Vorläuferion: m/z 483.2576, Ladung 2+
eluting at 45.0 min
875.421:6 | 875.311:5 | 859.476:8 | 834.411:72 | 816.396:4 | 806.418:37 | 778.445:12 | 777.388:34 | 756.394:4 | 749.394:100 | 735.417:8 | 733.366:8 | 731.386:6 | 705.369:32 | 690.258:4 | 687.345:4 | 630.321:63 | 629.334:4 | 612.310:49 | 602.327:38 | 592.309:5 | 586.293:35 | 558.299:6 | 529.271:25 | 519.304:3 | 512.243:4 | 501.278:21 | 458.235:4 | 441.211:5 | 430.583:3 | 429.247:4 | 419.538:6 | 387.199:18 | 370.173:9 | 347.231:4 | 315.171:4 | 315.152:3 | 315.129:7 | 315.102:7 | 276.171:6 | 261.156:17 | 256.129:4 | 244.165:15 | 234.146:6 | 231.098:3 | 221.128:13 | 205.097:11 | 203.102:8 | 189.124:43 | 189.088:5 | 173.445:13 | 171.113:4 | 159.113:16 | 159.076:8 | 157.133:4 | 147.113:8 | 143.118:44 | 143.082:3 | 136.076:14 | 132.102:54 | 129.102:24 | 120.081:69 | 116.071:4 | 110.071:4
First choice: TERAATFGL - 99%
Modifications: none
Theoretical neutral mass: 964.4978 Da
Cleavages seen: 7 of 8
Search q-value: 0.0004
Protein: Prohibitin 1 (PHB1, P35232)
Location: 155-163
Protein's organism: Homo sapiens
Order not fixed by the main ion series: T1-E2
Annotated peaks:
mz,ion
120.081,immonium F
132.102,y1
143.082,internal AA
171.113,y2-H2O
189.124,y2
203.102,a2
205.097,internal FG
231.098,b2
370.173,b3-NH3
387.199,b3
441.211,b4-NH3
458.235,b4
501.278,a5
512.243,b5-NH3
529.271,b5
602.327,a6
612.310,b6-H2O
630.321,b6
735.417,y7
749.394,a7
777.388,b7
806.418,a8
816.396,b8-H2O
834.411,b8

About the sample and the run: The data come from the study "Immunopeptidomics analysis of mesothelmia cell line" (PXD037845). Sample from Homo sapiens. Keep in mind that nobody digested this sample with a protease before measuring it. These spectra were measured on Orbitrap Fusion.